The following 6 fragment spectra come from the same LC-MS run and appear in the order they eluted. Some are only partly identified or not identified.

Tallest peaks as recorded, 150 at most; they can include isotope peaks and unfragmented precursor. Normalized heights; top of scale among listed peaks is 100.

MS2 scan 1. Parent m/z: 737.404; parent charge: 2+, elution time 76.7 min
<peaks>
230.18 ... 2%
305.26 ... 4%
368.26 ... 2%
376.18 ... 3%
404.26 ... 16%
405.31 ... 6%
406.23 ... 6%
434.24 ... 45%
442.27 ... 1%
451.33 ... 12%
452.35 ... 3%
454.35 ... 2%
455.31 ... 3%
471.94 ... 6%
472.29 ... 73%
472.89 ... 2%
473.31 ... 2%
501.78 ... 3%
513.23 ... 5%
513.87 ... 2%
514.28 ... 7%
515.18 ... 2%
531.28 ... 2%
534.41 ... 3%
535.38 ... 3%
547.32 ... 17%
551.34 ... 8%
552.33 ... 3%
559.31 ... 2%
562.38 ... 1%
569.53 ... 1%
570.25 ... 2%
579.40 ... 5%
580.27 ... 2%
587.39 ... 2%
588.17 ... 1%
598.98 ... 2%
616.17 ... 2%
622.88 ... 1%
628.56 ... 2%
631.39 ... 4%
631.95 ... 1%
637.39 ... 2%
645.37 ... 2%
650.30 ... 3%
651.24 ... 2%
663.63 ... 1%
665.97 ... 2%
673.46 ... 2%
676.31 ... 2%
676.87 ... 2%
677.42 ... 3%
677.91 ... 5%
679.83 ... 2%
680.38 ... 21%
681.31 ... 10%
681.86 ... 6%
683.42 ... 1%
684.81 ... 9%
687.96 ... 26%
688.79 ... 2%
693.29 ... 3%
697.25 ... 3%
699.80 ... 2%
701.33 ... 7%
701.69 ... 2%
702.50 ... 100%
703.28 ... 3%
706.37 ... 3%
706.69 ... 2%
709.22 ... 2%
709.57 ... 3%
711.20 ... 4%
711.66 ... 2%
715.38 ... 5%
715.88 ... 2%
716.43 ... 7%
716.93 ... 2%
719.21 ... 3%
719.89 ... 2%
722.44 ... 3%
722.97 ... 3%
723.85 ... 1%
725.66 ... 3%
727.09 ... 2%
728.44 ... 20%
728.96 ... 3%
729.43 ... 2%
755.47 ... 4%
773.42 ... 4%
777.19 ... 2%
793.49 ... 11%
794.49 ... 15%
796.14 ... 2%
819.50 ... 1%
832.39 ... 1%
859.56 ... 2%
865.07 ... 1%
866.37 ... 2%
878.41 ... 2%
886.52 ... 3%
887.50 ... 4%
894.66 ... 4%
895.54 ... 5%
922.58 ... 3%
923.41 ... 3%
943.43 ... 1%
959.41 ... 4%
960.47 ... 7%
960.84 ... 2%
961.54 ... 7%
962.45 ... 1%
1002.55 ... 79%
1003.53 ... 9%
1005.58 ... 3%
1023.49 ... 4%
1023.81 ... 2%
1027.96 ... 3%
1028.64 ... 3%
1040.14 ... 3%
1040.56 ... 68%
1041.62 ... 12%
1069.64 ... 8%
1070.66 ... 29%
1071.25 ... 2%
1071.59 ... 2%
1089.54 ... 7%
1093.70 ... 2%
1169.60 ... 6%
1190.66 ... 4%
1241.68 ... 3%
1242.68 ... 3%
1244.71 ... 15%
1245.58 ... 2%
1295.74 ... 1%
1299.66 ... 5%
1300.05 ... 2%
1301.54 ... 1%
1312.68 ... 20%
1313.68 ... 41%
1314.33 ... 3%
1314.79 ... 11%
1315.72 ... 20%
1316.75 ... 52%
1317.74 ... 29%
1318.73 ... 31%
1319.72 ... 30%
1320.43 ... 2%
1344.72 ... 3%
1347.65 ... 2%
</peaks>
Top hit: (tmtpro)-EPGLWDSPLR
Confidence in the match: confident
Not ruled out: n/a
Elemental formula: C61[13C]7H105N15[15N]2O19
Intensity explained: 30%
Bond coverage: 7 of 9
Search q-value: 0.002
Protein: Glutathione hydrolase proenzyme (KY5_6696, A0A291QJS0)
Peak assignments: 368.26 -> y3-NH3, 434.24 -> b1, 454.35 -> y4-H2O, 455.31 -> y4-NH3, 472.29 -> y4, 513.23 -> b2-H2O, 587.39 -> y5, 701.33 -> b4, 728.44 -> precursor-H2O++, 755.47 -> y6-H2O, 773.42 -> y6, 886.52 -> y7, 887.50 -> b5, 1002.55 -> b6, 1003.53 -> b6 isotope, 1023.49 -> y9-NH3, 1040.56 -> y9, 1041.62 -> y9 isotope, 1089.54 -> b7, 1299.66 -> b9

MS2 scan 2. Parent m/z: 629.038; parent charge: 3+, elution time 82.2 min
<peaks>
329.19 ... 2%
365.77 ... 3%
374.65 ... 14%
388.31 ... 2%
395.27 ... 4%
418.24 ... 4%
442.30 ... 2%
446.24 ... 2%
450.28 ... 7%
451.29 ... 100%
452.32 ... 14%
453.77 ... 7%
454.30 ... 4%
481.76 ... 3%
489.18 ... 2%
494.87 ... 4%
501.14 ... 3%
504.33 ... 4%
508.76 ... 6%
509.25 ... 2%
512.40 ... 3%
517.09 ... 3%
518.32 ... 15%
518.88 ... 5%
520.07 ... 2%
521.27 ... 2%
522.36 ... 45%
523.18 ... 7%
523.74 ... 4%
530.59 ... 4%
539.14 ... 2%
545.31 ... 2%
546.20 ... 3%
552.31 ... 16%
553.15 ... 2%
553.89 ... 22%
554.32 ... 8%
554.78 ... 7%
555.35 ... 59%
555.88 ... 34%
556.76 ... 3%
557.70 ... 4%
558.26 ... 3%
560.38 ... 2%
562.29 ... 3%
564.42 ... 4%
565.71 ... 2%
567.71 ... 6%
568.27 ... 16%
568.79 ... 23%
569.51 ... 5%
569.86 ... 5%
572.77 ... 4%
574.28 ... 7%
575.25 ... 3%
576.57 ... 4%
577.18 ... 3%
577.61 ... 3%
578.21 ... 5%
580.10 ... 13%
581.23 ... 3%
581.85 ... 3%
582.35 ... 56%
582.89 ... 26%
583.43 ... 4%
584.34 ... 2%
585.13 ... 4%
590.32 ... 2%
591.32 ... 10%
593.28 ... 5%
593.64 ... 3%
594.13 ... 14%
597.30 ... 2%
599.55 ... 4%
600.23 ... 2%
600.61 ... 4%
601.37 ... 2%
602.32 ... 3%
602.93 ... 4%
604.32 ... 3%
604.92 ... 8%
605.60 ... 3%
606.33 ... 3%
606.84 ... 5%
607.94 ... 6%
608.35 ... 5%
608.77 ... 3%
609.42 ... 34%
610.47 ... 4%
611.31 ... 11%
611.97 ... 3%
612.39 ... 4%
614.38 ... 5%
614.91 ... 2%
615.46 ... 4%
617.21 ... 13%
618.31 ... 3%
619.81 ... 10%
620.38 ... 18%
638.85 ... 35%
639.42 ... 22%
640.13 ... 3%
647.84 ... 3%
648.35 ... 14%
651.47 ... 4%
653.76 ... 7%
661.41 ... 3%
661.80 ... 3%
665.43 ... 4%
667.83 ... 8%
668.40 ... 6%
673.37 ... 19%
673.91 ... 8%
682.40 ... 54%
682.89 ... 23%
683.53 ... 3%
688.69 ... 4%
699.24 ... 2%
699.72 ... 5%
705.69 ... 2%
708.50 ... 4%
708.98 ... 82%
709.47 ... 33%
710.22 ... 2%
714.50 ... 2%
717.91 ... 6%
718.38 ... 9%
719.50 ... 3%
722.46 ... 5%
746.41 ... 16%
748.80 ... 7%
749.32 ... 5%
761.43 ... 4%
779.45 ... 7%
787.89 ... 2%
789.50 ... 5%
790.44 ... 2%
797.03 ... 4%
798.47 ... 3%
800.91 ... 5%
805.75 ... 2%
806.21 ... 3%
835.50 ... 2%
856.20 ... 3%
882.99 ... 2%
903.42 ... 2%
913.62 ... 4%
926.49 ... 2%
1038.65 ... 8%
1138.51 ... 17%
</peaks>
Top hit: (tmtpro)-IAAQFAEAGLSAK(tmtpro)
Confidence in the match: fairly confident
Not ruled out: n/a
Elemental formula: C73[13C]14H143N17[15N]4O24
Intensity explained: 38%
Bond coverage: 8 of 12
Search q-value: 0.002
Protein: Putative sugar binding secreted protein (KY5_2940, A0A291Q8S2)
Peak assignments: 451.29 -> y1, 452.32 -> y1 isotope, 518.32 -> b7++, 522.36 -> y2, 523.18 -> y2 isotope, 553.89 -> b8++, 560.38 -> b3, 582.35 -> b9++, 609.42 -> y3, 610.47 -> y3 isotope, 638.85 -> b10++, 673.37 -> b11-H2O++, 682.40 -> b11++, 708.98 -> b12-H2O++, 718.38 -> b12++, 722.46 -> y4, 779.45 -> y5, 835.50 -> b5

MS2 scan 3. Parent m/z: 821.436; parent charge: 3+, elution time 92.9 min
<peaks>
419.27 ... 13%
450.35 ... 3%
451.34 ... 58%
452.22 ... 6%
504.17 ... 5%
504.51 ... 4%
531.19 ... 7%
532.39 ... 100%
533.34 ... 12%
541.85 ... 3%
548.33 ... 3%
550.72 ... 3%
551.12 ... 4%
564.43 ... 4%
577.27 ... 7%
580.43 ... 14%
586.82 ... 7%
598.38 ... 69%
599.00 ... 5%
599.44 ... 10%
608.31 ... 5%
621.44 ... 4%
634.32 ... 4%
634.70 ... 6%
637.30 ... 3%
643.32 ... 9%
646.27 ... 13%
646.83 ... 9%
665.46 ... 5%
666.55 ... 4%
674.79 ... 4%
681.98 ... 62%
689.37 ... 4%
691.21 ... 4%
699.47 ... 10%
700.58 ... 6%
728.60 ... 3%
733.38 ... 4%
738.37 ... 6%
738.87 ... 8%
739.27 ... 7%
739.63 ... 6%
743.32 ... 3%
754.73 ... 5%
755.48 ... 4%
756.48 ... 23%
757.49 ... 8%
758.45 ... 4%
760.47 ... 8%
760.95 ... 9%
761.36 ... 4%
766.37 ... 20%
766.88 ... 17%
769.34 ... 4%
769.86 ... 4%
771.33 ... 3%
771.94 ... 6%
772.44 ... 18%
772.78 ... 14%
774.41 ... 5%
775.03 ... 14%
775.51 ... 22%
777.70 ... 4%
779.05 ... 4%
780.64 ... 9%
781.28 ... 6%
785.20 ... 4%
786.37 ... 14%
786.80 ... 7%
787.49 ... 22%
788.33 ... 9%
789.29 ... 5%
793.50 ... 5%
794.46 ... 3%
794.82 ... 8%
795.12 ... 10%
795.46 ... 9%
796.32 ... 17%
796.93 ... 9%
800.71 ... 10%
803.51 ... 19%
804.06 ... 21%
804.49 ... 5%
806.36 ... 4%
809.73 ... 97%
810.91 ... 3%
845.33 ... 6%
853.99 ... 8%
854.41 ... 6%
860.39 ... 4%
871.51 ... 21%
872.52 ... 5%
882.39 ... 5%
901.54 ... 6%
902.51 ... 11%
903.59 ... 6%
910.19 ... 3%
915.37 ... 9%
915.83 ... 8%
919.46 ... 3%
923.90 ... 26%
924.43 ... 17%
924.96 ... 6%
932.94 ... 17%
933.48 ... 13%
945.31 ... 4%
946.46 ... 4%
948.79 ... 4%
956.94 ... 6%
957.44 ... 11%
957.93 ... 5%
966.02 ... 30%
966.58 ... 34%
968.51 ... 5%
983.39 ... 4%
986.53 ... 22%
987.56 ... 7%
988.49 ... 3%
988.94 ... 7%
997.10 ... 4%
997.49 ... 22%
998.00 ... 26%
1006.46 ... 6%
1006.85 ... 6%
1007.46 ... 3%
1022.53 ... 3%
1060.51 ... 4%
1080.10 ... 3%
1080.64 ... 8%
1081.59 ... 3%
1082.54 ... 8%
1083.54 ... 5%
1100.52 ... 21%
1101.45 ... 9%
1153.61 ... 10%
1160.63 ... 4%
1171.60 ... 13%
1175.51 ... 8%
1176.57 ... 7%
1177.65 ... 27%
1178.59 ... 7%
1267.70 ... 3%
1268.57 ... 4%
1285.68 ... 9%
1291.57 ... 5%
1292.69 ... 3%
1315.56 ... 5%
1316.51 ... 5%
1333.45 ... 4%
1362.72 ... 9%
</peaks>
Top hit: (tmtpro)-LERTMQLN(deam)VGGNMDFK(tmtpro)
Confidence in the match: doubtful
Not ruled out: (tmtpro)-LERTMQ(deam)LNVGGNMDFK(tmtpro) [doubtful]
Peak assignments for the leading candidate: 451.34 -> y1, 452.22 -> y1 isotope, 532.39 -> b6++, 598.38 -> y2, 646.27 -> b8++, 787.49 -> b4-NH3, 788.33 -> b4-NH3 isotope, 809.73 -> b12++, 932.94 -> b14++, 997.49 -> y6-H2O or b15-H2O++, 1171.60 -> y8

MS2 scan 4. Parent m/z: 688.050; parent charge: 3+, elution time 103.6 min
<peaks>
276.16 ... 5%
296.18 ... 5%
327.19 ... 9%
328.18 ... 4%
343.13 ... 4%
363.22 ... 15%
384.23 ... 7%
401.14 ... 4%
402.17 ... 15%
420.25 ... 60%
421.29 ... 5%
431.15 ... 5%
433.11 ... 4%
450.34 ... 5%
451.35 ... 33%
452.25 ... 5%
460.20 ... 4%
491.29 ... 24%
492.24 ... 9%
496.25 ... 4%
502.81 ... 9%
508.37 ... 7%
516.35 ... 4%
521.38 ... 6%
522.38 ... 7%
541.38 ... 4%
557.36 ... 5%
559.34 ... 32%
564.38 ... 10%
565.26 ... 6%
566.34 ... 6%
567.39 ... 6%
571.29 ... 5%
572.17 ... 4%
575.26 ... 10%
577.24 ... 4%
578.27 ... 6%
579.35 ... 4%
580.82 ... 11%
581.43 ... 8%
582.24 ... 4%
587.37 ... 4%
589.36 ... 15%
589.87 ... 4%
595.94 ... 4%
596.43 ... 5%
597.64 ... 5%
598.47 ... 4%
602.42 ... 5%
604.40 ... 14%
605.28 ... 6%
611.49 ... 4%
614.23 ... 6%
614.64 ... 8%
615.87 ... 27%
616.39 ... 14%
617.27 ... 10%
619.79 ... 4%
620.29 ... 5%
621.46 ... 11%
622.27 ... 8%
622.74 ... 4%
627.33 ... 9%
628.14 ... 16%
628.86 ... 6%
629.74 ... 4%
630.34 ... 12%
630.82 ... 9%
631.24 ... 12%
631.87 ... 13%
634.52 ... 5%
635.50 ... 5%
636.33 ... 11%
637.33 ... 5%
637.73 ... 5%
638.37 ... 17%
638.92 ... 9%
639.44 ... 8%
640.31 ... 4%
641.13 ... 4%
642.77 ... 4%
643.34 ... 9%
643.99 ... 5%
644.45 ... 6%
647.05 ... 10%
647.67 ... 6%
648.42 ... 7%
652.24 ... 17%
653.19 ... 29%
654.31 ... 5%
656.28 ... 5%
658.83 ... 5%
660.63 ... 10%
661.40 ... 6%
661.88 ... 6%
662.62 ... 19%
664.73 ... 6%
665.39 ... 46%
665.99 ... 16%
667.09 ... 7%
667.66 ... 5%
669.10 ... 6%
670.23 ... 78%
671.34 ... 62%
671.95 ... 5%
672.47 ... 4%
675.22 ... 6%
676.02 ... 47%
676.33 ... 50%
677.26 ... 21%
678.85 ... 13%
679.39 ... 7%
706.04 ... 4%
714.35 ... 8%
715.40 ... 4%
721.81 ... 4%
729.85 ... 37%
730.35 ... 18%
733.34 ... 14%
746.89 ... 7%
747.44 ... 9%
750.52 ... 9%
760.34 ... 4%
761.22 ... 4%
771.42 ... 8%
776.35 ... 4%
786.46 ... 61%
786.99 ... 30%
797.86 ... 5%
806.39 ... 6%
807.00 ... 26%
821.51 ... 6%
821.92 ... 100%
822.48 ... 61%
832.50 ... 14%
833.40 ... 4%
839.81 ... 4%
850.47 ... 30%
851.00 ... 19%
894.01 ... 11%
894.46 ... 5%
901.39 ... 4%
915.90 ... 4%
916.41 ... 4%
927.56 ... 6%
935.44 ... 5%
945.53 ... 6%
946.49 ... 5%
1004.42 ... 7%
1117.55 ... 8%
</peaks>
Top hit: (tmtpro)-AEVGVDEIIVELAGSTR
Confidence in the match: fairly confident
Not ruled out: n/a
Elemental formula: C83[13C]7H153N21[15N]2O31
Intensity explained: 31%
Bond coverage: 8 of 16
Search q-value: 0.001
Protein: Hydride transferase 1 (KY5_1235, A0A291Q409)
Peak assignments: 276.16 -> y2, 363.22 -> y3, 402.17 -> y4-H2O, 420.25 -> y4, 421.29 -> y4 isotope, 491.29 -> y5, 492.24 -> y5 isotope, 559.34 -> b8++, 604.40 -> y6 or b3, 615.87 -> b9++, 652.24 -> y12++, 665.39 -> b10++, 729.85 -> y14++ or b11++, 733.34 -> y7, 786.46 -> b12++, 821.92 -> b13++, 832.50 -> y8, 833.40 -> y8 isotope, 850.47 -> b14++, 894.01 -> b15++, 945.53 -> y9, 946.49 -> y9 isotope, 1117.55 -> b8

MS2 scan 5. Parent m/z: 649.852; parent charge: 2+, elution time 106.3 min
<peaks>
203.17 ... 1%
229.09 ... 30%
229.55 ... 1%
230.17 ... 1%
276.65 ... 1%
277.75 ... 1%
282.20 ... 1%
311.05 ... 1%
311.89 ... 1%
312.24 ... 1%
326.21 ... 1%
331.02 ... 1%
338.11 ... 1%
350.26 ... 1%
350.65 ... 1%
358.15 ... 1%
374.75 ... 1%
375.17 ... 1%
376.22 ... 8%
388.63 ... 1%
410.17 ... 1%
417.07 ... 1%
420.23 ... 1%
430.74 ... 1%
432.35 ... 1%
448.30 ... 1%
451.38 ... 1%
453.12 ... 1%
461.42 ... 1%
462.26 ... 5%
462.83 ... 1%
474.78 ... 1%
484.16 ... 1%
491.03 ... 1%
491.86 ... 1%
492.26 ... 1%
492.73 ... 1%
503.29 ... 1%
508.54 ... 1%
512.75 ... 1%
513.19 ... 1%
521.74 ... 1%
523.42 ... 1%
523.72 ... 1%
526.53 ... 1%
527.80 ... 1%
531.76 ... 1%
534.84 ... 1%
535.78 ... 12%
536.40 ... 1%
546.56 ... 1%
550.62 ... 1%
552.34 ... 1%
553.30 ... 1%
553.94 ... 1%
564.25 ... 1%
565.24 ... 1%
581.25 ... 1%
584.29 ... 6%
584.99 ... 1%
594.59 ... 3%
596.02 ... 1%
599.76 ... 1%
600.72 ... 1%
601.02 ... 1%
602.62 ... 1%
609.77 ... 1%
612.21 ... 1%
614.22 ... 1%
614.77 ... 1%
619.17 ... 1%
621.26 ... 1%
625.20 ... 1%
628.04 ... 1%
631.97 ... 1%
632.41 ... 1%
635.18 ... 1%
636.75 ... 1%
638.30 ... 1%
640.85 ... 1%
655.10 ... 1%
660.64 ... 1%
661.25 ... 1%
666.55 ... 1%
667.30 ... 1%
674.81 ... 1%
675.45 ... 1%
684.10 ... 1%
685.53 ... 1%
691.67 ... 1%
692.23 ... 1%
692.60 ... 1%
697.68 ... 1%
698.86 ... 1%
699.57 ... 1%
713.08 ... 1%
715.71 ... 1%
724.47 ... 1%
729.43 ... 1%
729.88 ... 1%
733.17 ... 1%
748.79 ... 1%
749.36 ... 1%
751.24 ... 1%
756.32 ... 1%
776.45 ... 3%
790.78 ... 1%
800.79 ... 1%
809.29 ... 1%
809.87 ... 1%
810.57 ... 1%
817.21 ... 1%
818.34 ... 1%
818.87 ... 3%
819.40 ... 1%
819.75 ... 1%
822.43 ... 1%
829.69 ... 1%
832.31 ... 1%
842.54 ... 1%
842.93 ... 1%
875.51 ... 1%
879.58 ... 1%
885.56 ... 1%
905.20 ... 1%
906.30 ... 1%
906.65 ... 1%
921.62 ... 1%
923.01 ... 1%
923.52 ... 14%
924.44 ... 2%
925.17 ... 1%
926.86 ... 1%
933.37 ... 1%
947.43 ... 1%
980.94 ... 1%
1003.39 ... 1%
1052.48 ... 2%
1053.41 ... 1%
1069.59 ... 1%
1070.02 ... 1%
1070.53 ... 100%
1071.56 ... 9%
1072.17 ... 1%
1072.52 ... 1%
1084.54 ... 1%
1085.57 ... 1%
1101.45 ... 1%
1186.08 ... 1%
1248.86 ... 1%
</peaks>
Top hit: (tmtpro)-DQLDFFPL
Confidence in the match: fairly confident
Not ruled out: n/a
Elemental formula: C56[13C]7H92N10[15N]2O17
Intensity explained: 71%
Bond coverage: 3 of 7
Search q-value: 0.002
Protein: Polyribonucleotide nucleotidyltransferase (pnp, A0ABY3WHJ1)
Peak assignments: 229.09 -> y2, 376.22 -> y3, 776.45 -> b4, 923.52 -> b5, 924.44 -> b5 isotope, 1052.48 -> b6-H2O, 1053.41 -> b6-H2O isotope, 1070.53 -> b6, 1071.56 -> b6 isotope

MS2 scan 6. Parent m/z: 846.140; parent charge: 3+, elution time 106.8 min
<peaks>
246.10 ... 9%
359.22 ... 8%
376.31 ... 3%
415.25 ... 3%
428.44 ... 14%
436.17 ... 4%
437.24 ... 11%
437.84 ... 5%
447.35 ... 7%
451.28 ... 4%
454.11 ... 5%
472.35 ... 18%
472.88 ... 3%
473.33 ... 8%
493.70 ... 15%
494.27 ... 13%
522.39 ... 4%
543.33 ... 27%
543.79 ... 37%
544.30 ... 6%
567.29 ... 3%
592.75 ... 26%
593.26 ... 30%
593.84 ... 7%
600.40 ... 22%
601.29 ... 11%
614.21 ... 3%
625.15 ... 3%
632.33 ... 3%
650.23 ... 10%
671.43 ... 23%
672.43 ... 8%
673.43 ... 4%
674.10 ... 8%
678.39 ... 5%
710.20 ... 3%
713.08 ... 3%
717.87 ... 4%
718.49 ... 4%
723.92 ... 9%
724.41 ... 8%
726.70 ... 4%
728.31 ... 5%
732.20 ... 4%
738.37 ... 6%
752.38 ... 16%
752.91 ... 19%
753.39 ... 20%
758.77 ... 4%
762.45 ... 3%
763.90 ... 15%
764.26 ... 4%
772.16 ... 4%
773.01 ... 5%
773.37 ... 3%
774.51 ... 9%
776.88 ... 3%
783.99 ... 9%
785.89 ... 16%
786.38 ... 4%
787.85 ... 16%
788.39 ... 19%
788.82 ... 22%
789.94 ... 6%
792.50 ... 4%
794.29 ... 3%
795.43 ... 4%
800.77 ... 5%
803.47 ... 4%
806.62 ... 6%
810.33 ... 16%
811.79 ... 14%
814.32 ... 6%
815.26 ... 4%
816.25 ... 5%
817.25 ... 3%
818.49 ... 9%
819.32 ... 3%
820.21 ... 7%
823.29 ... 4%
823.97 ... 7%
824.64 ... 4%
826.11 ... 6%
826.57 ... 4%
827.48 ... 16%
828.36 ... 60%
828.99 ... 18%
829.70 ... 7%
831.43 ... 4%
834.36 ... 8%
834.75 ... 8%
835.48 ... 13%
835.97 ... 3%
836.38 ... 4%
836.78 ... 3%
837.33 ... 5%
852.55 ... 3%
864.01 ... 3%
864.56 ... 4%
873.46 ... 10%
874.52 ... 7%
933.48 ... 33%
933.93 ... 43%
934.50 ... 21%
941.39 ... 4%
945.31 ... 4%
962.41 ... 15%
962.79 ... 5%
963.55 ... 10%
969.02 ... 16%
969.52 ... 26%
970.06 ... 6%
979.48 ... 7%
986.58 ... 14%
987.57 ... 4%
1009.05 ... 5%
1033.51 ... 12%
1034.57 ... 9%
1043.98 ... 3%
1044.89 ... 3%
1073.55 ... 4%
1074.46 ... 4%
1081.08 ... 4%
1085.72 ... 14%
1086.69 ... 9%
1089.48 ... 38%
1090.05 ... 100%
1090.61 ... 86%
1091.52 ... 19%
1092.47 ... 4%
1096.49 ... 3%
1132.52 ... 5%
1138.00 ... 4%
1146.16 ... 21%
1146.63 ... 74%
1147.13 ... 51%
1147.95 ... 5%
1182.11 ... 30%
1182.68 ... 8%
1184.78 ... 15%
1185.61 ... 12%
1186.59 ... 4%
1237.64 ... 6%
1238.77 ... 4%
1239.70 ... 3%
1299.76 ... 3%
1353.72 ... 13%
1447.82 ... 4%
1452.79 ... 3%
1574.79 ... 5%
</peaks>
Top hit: (tmtpro)-AAPETVLVVDFGAQYAQLIAR
Confidence in the match: confident
Not ruled out: n/a
Elemental formula: C110[13C]7H187N27[15N]2O33
Intensity explained: 40%
Bond coverage: 18 of 20
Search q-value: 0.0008
Protein: GMP synthase [glutamine-hydrolyzing] (guaA, A0A291QE45)
Peak assignments: 246.10 -> y2, 359.22 -> y3, 376.31 -> b1, 447.35 -> b2, 472.35 -> y4, 600.40 -> y5, 601.29 -> y5 isotope, 671.43 -> y6, 672.43 -> y6 isotope, 723.92 -> b11++, 752.91 -> b12++, 774.51 -> b5, 788.39 -> b13++, 834.36 -> y7, 873.46 -> b6, 874.52 -> b6 isotope, 933.93 -> b15++, 962.41 -> y8, 969.02 -> b16++, 986.58 -> b7, 987.57 -> b7 isotope, 1033.51 -> y9, 1034.57 -> y9 isotope, 1085.72 -> b8, 1086.69 -> b8 isotope, 1090.05 -> b18++, 1090.61 -> y10, 1091.52 -> y10 isotope, 1146.63 -> b19++, 1182.11 -> b20++, 1184.78 -> b9, 1185.61 -> b9 isotope, 1237.64 -> y11, 1238.77 -> y11 isotope, 1299.76 -> b10, 1574.79 -> b13

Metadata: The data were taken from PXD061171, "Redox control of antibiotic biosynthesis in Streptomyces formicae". Species: Streptomyces formicae. Recorded for this sample: material: whole-cell biomass; medium: SFM agar; time: 5 days growth. Peptides were generated by digestion with trypsin. The fragmentation method was CID, and the measurements were made on Orbitrap Eclipse. Fragment m/z values are accurate only to about 0.5.